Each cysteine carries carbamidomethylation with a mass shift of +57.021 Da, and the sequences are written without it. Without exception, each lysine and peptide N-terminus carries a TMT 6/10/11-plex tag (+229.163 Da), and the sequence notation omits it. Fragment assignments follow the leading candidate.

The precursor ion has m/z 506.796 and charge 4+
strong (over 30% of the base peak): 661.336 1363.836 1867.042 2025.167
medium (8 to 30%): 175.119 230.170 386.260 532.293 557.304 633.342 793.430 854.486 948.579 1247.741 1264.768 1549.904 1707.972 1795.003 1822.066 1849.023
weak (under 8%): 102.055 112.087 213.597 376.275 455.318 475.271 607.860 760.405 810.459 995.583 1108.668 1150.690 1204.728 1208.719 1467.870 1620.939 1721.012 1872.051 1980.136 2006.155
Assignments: 175.12 [y1 +R] | 557.30 [y5] | 810.46 [y7 +PR] | 1264.77 [y9 +PK] | 1363.84 [y10 +V] | 1549.90 [y12 +GE] | 1620.94 [y13 +A] | 1707.97 [y14 +S] | 854.49 [y14++] | 475.27 [b3 +SSA] | 532.29 [b4 +G] | 661.34 [b5 +E] | 760.41 [b6 +V] | 607.86 [b8++ +PK] | 1467.87 [b10 +PR] | 793.43 [y7-NH3] | 1150.69 [y8-NH3] | 1247.74 [y9-NH3] | 633.34 [a5] | 455.32 [internal PK] | 102.06 [Imm-E] | 112.09 [Imm-R-NH3] | 230.17 [cleaved tag]
Assignment: SSAGEVPKPRPPSTR
Reliability: 99%
PTMs: only the fixed ones
Chemical formula: C82[13C]8H152N24[15N]2O26
Monoisotopic mass: 2023.1580 Da
Explained intensity: 54%
Cleavages seen: 9 of 14
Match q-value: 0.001
Organism: Homo sapiens
Observed mass: 2023.155 Da
Termini: one end was not made by the enzyme
Residues the ladder does not order: P7-K8, P9-R10, P11-T14

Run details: The sample was taken from Homo sapiens. Conditions of this sample: material: esophageal biopsy; multiplexed: Barrett's esophagus, paired adjacent normal and non-Barrett's control biopsies. Digestion enzyme: trypsin. Instrument | Q Exactive HF-X. Where isotope peaks gave a fragment's charge, it was converted to its singly charged m/z.